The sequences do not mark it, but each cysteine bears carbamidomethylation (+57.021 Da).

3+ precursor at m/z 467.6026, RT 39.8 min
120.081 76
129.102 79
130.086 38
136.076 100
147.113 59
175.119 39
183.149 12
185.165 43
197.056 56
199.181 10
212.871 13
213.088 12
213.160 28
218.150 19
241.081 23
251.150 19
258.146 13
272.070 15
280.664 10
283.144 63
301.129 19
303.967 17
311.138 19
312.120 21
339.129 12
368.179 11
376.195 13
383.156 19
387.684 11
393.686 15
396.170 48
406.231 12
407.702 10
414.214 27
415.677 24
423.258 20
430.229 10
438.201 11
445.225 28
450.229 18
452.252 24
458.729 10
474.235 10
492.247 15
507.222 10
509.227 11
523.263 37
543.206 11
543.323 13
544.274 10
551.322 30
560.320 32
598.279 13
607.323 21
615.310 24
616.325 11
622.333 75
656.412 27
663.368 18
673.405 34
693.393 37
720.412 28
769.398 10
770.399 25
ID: KSDVNAIIHYLK
Confidence in the match: high, 99%
Mods: none
Elemental formula: C64H105N17O18
Calculated mass: 1399.7823 Da
Matched intensity: 29%
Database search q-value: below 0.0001
Order not fixed by the main ion series: K1-V4, Y10-L11
Fragment ions: {"y1-18": 129.102, "y1-17": 130.086, "imm. Y": 136.076, "y1": 147.113, "y4^2+": 280.664, "y3-17": 406.231, "int. IHY": 414.214, "y3": 423.258, "b4": 430.229, "b5": 544.274, "y4": 560.320, "b6-17": 598.279, "b6": 615.310, "y5": 673.405}

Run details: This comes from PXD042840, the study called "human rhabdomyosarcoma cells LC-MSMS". The analysed material came from Homo sapiens. Conditions of this sample: run type: blank. The protein sample was treated with trypsin for digestion. Data were collected with HCD fragmentation on Q Exactive HF.